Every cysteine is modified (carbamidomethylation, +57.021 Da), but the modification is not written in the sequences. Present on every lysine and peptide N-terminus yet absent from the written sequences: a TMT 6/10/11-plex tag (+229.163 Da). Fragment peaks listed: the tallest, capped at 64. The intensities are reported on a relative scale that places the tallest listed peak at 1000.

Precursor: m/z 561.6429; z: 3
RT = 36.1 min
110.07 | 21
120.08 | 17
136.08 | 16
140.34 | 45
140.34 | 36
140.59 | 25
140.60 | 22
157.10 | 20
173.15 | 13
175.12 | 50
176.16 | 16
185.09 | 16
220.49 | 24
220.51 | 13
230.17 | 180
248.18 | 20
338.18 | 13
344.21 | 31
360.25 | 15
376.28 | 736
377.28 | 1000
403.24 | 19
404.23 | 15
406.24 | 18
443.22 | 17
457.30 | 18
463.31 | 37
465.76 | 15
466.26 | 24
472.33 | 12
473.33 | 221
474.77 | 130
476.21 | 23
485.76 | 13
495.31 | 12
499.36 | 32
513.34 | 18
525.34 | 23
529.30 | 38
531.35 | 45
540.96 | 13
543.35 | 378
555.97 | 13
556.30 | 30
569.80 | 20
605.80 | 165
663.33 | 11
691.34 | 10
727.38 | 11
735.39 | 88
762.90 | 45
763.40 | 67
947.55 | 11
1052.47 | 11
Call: NLYDQIPDPK and a sodium ion in place of a proton (+21.982 Da), position not fixed by the fragments (fairly confident)
Protein match: NADH-quinone oxidoreductase subunit NuoB (nuoB, A0A6M4X5I3)
Organism: Oceanidesulfovibrio marinus
Neutral mass: 1681.907 Da
Assigned peaks: imm Y = 136.08 | intact tag = 230.17 | b1 = 344.21 | y1 = 376.28 | b2 = 457.30 | y6-18^2 = 465.76 | y6-17^2 = 466.26 | y2 = 473.33 | y6^2 = 474.77 | int(QIPD[Cation:Na]) = 476.21 | p-17^3 = 555.97 | b4 = 735.39

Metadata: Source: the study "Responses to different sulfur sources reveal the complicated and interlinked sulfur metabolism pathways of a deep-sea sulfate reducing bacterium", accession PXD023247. Sample origin: Oceanidesulfovibrio marinus. The sample: run type: fraction series; strain: CS1; material: cells. The proteins had been digested by trypsin. Measured on Q Exactive Plus (HCD).